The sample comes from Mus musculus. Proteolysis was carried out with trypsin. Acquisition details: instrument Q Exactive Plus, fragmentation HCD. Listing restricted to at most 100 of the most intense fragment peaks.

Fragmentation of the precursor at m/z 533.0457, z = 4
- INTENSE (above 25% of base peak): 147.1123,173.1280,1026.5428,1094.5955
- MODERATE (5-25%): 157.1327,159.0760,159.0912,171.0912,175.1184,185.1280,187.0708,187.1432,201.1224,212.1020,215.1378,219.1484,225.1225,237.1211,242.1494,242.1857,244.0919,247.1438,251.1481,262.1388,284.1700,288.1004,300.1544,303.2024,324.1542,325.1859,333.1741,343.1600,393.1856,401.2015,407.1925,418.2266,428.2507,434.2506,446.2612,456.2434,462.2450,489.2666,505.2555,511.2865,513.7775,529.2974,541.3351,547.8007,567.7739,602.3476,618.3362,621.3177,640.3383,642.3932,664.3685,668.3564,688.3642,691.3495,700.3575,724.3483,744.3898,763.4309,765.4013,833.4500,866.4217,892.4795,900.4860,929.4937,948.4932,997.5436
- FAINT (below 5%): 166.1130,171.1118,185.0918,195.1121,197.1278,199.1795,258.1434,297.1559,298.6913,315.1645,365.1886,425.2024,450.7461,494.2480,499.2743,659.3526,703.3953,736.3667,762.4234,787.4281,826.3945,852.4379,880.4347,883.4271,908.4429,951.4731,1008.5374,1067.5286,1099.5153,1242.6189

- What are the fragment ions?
  147.11 is y(1), 242.19 is b(2), 244.09 is internal ADG, 297.16 is internal KGE-H2O, 300.15 is internal GEL, 303.20 is y(3), 315.16 is internal KGE, 324.15 is internal PPE, 325.19 is internal PNL, 343.16 is internal ADGV, 401.20 is y(4)-NH3, 418.23 is y(4), 425.20 is internal PPET, 428.25 is b(4), 456.24 is y(9)-H2O++, 462.25 is internal PNLH, 489.27 is y(5), 505.26 is y(10)-NH3++, 513.78 is y(10)++, 541.34 is b(5), 602.35 is y(6), 703.40 is y(7), 744.39 is y(14)++, 929.49 is y(9), 1008.54 is y(19)++, 1026.54 is y(10)

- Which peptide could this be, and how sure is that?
  LKGELTPNLHPPETIADGVK
How sure: 0.99

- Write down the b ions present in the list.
  b2, b4 and b5.

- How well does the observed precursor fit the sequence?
  Theory gives m/z 533.0455; the error is then +0.4 ppm.

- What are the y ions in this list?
  y1, y3, y4, y5, y6, y7, y9, y10, y14 and y19.

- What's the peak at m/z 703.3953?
  At m/z 703.3953 the ion is y(7), which denotes the last 7 residues (TIADGVK), charge 1+.